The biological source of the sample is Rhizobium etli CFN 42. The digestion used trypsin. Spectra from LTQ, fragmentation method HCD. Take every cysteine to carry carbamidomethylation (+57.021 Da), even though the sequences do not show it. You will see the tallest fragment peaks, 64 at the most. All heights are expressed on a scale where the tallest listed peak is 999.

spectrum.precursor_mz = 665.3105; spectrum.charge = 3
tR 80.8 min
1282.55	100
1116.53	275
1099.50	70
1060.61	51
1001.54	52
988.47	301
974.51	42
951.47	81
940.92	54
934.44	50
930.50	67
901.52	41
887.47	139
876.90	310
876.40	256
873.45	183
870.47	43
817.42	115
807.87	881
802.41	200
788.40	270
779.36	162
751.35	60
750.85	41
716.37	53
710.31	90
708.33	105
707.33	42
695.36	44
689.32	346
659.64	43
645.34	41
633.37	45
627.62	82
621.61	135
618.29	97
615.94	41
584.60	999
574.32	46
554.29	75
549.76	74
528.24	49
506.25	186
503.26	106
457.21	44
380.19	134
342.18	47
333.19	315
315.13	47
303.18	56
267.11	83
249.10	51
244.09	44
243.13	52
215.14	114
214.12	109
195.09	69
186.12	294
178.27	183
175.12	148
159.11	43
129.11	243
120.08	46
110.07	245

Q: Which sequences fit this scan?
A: IEHGGSWSEFRPYDGTR - very high

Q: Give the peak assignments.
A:
584.60 y15+++
807.87 y14++
333.19 y3
876.90 y15++ isotope
876.40 y15++
110.07 imm H
506.25 y8++
779.36 y13++
175.12 y1
380.19 b3
215.14 a2
708.33 y6
627.62 y16+++
751.35 y12++ isotope
940.92 y16++
243.13 b2
120.08 imm F
659.64 prec-NH3+++
707.33 y11++
750.85 y12++